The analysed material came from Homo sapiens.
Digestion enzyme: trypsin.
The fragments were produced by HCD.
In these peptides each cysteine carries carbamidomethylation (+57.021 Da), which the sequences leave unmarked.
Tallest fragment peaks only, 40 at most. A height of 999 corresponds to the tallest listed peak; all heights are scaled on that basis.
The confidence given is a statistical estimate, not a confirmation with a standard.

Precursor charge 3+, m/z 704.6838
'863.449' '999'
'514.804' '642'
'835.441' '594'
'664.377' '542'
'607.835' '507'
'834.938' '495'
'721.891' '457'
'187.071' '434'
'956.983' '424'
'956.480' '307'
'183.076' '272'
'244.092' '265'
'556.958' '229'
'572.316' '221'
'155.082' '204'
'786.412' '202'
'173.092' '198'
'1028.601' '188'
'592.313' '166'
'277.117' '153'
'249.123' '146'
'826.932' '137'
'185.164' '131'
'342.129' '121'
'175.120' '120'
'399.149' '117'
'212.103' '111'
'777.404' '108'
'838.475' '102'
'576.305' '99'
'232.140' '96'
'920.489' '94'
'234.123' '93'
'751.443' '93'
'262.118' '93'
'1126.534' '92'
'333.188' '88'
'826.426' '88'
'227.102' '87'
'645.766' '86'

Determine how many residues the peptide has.
Residues: 20.

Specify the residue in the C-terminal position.
Arginine, R.

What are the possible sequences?
EAGEGPEDLADGGPLLYRPR, probability 99%

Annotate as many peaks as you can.
155.082 → internal-GP
173.092 → a2
175.120 → y1
183.076 → b2-H2O
187.071 → internal-GE
212.103 → internal-GGP
227.102 → internal-PE
244.092 → internal-GEG
342.129 → internal-PED
399.149 → internal-GPED
514.804 → y9++
572.316 → y10++
607.835 → y11++
664.377 → y12++
721.891 → y13++
777.404 → y14-H2O++
786.412 → y14++
826.426 → y15-NH3++
826.932 → y15-NH3++ isotope
834.938 → y15++
835.441 → y15++ isotope
863.449 → y16++
956.480 → y18++
956.983 → y18++ isotope
1028.601 → y9

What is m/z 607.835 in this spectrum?
The annotation at m/z 607.835 is y11++, which stands for the last 11 residues (ADGGPLLYRPR), charge 2+.

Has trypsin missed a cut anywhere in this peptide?
No, none.

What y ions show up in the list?
y1, y9, y10, y11, y12, y13, y14, y15, y16 and y18.